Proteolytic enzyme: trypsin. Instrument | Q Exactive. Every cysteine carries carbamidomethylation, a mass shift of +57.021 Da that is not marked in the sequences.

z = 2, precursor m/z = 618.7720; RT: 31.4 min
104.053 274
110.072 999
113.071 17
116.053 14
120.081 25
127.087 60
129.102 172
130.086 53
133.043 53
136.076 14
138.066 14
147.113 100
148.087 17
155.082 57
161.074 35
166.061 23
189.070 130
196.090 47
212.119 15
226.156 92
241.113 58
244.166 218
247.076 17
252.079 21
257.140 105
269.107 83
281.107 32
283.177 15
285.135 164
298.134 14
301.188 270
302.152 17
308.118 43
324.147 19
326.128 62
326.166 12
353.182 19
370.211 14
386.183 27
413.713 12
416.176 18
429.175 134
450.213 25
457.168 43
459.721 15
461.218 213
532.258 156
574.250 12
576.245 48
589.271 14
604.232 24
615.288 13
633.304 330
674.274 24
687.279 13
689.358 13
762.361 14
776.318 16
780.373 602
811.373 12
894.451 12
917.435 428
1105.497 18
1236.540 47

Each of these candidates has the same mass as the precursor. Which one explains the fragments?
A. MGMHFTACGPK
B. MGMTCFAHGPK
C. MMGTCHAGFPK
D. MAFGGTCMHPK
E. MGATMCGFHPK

A

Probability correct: 99%
Peaks accounted for:
imm. H 110.072
y7 780.373
y8 917.435
y6 633.304
imm. M 104.053
y3 301.188
y2 244.166
y4 461.218
y1-H2O 129.102
int. HF 285.135
y5 532.258
a4 429.175
b2 189.070
int. HF-CO 257.140
y1 147.113
y2-H2O 226.156
int. MH 269.107
int. GMH 326.128
int. GP-CO 127.087
int. MH-CO 241.113
int. GP 155.082
y1-NH3 130.086
imm. C(cam) 133.043
a5 576.245
parent 1236.540
b4 457.168
a2 161.074
int. HFT 386.183
y8-H2O++ 450.213
imm. F 120.081
b5 604.232
y10 1105.497
int. MHF 416.176
b7 776.318
y3-H2O 283.177
y7-H2O 762.361
b6-H2O 687.279
y6-H2O 615.288